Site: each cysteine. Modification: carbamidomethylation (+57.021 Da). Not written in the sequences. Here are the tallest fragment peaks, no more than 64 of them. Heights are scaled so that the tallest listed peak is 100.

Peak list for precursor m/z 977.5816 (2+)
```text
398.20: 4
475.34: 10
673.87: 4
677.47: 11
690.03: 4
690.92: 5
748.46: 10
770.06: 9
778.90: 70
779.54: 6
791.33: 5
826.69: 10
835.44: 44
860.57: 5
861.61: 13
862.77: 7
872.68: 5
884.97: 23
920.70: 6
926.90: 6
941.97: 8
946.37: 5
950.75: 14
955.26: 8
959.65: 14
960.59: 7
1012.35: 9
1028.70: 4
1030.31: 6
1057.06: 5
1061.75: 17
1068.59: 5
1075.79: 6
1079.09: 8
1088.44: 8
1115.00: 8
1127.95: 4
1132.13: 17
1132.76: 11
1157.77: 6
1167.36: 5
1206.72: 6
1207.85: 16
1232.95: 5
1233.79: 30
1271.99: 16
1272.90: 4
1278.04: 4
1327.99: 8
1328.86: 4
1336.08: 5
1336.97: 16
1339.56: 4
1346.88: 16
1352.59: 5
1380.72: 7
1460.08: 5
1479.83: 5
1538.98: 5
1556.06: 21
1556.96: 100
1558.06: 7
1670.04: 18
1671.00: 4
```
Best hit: NAVLPILTASLLASDK(+8)PSK(+8) (prob. 0.99)
Mods: a heavy SILAC label on K16 and a heavy SILAC label on K19 | Monoisotopic mass: 1953.1481 Da | Share of listed intensity explained: 59% | Cleavages seen: 12 of 18 | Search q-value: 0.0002 | Protein's organism: Staphylococcus aureus | Precursor neutral mass: 1953.149 Da
Labelled peaks:
```text
398.20: 4 = b4
475.34: 10 = y4
673.87: 4 = unknown
677.47: 11 = y6
690.03: 4 = unknown
690.92: 5 = unknown
748.46: 10 = y7
770.06: 9 = y15-H2O^2+
778.90: 70 = y15^2+
779.54: 6 = unknown
791.33: 5 = unknown
826.69: 10 = y16-H2O^2+
835.44: 44 = y16^2+
860.57: 5 = unknown
861.61: 13 = y8
862.77: 7 = y8 13C
872.68: 5 = unknown
884.97: 23 = unknown
920.70: 6 = y18^2+
926.90: 6 = unknown
941.97: 8 = unknown
946.37: 5 = unknown
950.75: 14 = unknown
955.26: 8 = unknown
959.65: 14 = unknown
960.59: 7 = unknown
1012.35: 9 = unknown
1028.70: 4 = unknown
1030.31: 6 = unknown
1057.06: 5 = unknown
1061.75: 17 = y10
1068.59: 5 = unknown
1075.79: 6 = b11-H2O
1079.09: 8 = unknown
1088.44: 8 = unknown
1115.00: 8 = unknown
1127.95: 4 = unknown
1132.13: 17 = unknown
1132.76: 11 = y11
1157.77: 6 = unknown
1167.36: 5 = unknown
1206.72: 6 = b12
1207.85: 16 = unknown
1232.95: 5 = unknown
1233.79: 30 = y12
1271.99: 16 = unknown
1272.90: 4 = unknown
1278.04: 4 = unknown
1327.99: 8 = unknown
1328.86: 4 = unknown
1336.08: 5 = unknown
1336.97: 16 = a14
1339.56: 4 = unknown
1346.88: 16 = y13
1352.59: 5 = unknown
1380.72: 7 = unknown
1460.08: 5 = y14
1479.83: 5 = b15
1538.98: 5 = y15-H2O
1556.06: 21 = unknown
1556.96: 100 = y15
1558.06: 7 = y15 13C
1670.04: 18 = y16
1671.00: 4 = y16 13C
```

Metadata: The specimen is from Staphylococcus aureus subsp. aureus str. Newman. The sample: strain: Newman; material: cells; medium: chemically defined medium without methionine; treatment: methionine addition after methionine deprivation; dose: 10 mM methionine. Enzymatic digestion was performed using trypsin. The fragment scans are low resolution (about ±0.5 m/z).